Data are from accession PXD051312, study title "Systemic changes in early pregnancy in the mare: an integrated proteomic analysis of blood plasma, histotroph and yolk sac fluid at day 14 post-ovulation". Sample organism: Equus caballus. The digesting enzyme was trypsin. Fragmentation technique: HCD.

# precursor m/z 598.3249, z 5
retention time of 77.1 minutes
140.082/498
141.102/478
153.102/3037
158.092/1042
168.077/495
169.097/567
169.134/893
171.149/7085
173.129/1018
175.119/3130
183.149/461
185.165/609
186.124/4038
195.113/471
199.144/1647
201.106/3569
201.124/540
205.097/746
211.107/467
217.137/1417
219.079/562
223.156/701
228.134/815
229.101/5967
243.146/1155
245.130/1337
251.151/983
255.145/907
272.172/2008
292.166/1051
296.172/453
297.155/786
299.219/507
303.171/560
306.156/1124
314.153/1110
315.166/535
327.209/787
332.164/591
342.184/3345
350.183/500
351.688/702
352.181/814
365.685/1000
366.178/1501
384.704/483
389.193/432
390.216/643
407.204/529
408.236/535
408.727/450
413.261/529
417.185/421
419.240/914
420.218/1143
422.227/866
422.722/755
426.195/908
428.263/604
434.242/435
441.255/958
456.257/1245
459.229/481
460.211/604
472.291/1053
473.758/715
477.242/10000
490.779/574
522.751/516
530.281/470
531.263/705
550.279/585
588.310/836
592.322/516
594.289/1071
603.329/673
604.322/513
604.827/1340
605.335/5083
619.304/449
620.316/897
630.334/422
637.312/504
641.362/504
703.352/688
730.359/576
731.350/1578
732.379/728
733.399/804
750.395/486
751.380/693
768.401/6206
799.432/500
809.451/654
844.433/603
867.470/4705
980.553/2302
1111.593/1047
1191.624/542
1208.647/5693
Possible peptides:
#1 VVQGKEPAHLMSLFGGKPMIVYKGGTSR | 0.99
Mods: none | Formula: C134H219N37O36S2 | Precursor error: -0.1 ppm | Backbone bonds with an ion: 14 of 27 | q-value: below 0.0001
Fragment matches: 477.24 (y5), 171.15 (a2), 768.40 (y7), 229.10 (int. PM), 1208.65 (y11), 605.34 (y6), 867.47 (y8), 186.12 (int. GK), 201.11 (int. PM-CO), 342.18 (int. PMI), 175.12 (y1), 980.55 (y9), 199.14 (b2), 217.14 (int. LM-CO), 604.83 (y11²⁺), 245.13 (int. LM), 243.15 (int. GGK), 420.22 (y4), 306.16 (int. PAH), 314.15 (int. LMS-H2O), 292.17 (int. YK), 1111.59 (y10), 158.09 (y1-NH3), 173.13 (int. SL-CO), 251.15 (int. HL), 441.26 (int. PMIV), 419.24 (int. PAHL), 588.31 (y6-NH3), 228.13 (int. VQ), 297.16 (int. GKE-H2O), 205.10 (int. FG), 473.76 (b9²⁺), 223.16 (int. HL-CO), 751.38 (y7-NH3), 809.45 (b8), 390.22 (int. FGGK), 460.21 (y5-NH3), 332.16 (int. LMS), 550.28 (int. PAHLM), 490.78 (y9²⁺), 169.10 (int. PA), 219.08 (int. MS), 303.17 (y6²⁺), 1191.62 (y11-NH3), 201.12 (int. SL), 315.17 (int. GKE), 637.31 (int. PAHLMS), 641.36 (b6), 799.43 (y15²⁺), 750.40 (y7-H2O), 384.70 (y7²⁺), 459.23 (y5-H2O), 141.10 (int. PA-CO), 434.24 (y8²⁺), 630.33 (b12-H2O²⁺)